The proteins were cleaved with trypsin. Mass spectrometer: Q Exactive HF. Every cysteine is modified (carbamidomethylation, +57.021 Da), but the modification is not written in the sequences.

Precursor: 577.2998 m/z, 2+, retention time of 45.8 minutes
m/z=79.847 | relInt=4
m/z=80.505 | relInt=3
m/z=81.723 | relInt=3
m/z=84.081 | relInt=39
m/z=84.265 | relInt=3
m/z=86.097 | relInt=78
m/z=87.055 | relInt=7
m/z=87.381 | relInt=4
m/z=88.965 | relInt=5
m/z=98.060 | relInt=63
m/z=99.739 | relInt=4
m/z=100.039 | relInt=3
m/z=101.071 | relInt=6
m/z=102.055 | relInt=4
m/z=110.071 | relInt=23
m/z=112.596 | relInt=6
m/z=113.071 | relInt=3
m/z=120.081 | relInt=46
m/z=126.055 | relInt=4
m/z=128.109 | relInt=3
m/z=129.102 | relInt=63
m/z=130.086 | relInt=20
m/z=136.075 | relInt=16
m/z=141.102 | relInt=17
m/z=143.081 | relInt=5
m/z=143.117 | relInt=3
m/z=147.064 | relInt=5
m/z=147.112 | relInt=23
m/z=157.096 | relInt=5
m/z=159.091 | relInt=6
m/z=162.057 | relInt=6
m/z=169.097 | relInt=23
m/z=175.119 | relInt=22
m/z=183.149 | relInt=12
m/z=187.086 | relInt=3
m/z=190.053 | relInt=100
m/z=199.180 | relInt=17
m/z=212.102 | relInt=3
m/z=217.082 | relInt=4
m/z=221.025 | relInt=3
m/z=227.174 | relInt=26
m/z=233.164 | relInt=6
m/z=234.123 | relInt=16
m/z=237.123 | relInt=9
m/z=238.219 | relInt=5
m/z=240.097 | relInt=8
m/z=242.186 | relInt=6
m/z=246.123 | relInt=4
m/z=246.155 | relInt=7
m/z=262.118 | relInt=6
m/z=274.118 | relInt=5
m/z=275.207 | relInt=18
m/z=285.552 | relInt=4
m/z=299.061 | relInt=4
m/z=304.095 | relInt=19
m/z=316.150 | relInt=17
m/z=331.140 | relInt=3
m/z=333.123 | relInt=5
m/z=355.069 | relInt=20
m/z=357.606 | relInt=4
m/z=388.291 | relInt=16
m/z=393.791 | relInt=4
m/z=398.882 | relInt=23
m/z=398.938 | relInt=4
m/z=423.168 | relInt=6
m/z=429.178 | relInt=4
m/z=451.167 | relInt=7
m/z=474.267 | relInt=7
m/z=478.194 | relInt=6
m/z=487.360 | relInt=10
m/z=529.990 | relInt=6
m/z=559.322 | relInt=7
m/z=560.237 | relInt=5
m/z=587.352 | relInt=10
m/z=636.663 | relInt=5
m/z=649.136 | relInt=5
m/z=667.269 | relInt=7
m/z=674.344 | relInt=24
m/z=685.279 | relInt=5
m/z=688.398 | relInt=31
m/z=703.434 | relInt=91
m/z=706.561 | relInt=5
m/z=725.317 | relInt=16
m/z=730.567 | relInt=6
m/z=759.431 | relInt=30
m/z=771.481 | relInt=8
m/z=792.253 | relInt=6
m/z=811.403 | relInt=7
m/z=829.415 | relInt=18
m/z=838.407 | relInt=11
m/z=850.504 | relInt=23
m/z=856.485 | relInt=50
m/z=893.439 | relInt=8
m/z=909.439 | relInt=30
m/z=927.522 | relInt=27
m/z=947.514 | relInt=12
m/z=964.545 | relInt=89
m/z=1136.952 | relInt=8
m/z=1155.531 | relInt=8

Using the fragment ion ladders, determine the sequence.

With a charge of 2+, the precursor at m/z 577.2998 amounts to 1152.585 Da as a neutral molecule.

y-ion series, C-terminus onward, starting at 19.018 (water plus a proton):
y1 147.112: +128.094 = K
y2 275.207: +128.095 = K
y3 388.291: +113.084 = L/I
y4 487.360: +99.069 = V
y6 703.434: +216.074 = maybe D + T, or E + S; order not shown
y7 850.504: +147.070 = F
y8 964.545: +114.041 = N
Final y -> MH+: 189.05 = M(+15.99) with the terminal +42.01

Beginning at a proton (1.007), read the b ions from the N-terminus:
b1 190.053: +189.046 = M(+15.99) with the terminal +42.01
b2 304.095: +114.042 = N
b3 451.167: +147.072 = F

Together the steps give [Acetyl]-M[Oxidation]NF(216.074 Da)VLKK, with each open stretch written as its mass. Leu and Ile weigh the same, so both are written L.

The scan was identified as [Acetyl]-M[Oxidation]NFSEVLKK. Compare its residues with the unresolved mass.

SE accounts for the 216.074 gap (calc. 216.075).
The peptide's calculated mass is 1152.585 Da.

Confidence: 0.99
Peak annotations:
147.112,y(1)
275.207,y(2)
388.291,y(3)
487.360,y(4)
703.434,y(6)
850.504,y(7)
964.545,y(8)
190.053,b(1)
304.095,b(2)
451.167,b(3)
129.102,y(1)-H2O
130.086,y(1)-NH3
947.514,y(8)-NH3
474.267,y(8)-NH3(2+)
240.097,b(2)-CH4SO
162.057,a(1)
423.168,a(3)
316.150,internal SEV
478.194,internal NFSE
84.081,imm. K-NH3
86.097,imm. L/I
87.055,imm. N
102.055,imm. E
120.081,imm. F